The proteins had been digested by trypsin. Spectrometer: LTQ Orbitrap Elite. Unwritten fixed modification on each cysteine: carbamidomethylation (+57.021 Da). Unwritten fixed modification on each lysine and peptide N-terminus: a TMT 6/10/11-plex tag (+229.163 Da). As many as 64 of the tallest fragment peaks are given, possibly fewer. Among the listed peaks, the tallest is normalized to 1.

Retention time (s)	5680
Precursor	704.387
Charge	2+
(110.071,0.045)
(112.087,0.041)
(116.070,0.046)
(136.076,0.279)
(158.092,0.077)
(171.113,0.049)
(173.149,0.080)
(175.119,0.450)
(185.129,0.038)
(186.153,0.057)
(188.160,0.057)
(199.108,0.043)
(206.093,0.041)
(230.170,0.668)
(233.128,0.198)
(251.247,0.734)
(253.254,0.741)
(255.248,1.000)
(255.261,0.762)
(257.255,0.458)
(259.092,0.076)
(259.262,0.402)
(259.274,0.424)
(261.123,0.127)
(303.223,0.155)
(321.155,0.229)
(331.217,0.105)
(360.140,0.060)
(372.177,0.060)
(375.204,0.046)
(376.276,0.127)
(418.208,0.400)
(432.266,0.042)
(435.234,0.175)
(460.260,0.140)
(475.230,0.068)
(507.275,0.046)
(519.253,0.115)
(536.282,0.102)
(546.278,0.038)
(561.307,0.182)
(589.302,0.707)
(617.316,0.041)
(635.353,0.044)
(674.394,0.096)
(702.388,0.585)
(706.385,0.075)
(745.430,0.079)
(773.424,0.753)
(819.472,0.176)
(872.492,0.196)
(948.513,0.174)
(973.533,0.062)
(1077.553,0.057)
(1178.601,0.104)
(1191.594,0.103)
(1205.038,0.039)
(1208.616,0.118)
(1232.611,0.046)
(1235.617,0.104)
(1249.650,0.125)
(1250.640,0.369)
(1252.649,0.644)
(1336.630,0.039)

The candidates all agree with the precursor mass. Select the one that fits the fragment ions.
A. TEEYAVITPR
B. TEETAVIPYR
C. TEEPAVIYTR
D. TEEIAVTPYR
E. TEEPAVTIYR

TEEIAVTPYR, listed as D. Matched fragment ions of the b and y series: 7 for A, 9 for B, 7 for C, 15 for D and 7 for E.

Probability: 0.99
Annotated peaks: 773.424 [b5]; 589.302 [b3]; 230.170 [whole tag]; 702.388 [b4]; 175.119 [y1]; 418.208 [y3-NH3]; 136.076 [Imm-Y]; 321.155 [y2-NH3]; 872.492 [b6]; 561.307 [a3]; 819.472 [y7]; 435.234 [y3]; 948.513 [y8]; 303.223 [a1]; 460.260 [b2]; 519.253 [y4-NH3]; 331.217 [b1]; 536.282 [y4]; 674.394 [a4]; 745.430 [a5]; 158.092 [y1-NH3]; 706.385 [y6]; 973.533 [b7]; 372.177 [EEI internal]; 1077.553 [y9]; 635.353 [y5]; 432.266 [a2]; 112.087 [Imm-R-NH3]